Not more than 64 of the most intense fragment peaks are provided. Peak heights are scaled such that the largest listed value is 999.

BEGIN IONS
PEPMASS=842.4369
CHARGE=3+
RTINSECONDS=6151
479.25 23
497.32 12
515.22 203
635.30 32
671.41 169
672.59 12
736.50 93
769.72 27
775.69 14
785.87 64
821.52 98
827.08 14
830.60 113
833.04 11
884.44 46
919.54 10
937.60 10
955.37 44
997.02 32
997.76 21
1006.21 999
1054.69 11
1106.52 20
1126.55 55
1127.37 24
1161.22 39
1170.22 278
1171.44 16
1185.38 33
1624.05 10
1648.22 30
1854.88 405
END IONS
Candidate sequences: {"ISGGPSSQITSAVSQAVANVRPGSSPA": 0.90}
Calculated mass: 2524.2881 Da
Matched intensity: 87%
Cleavages seen: 8 of 26
Protein match: Aciniform spidroin 1A variant 1 (AcSp1A1, A0A8X6WHC4)
Protein's organism: Trichonephila clavipes
Neutral mass: 2524.289 Da
Order not fixed by the main ion series: I1-V13, S14-A16, N19-V20, P22-S24, P26-A27
Fragment matches: [(515.22, "y6"), (671.41, "y7"), (884.44, "y9"), (955.37, "y10"), (1185.38, "b13"), (736.50, "b16 2+"), (785.87, "b17 2+"), (821.52, "b18 2+"), (1854.88, "b20"), (1006.21, "b21 2+"), (1126.55, "b24 2+"), (1170.22, "b25 2+"), (997.02, "b21-H2O 2+"), (1161.22, "b25-H2O 2+"), (672.59, "y7 isotope")]

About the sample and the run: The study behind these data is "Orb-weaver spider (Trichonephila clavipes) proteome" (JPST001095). Sampled organism(s): Trichonephila clavipes. The proteins had been digested by trypsin. MS used: LTQ Orbitrap. The fragment scans are low resolution (about ±0.5 m/z).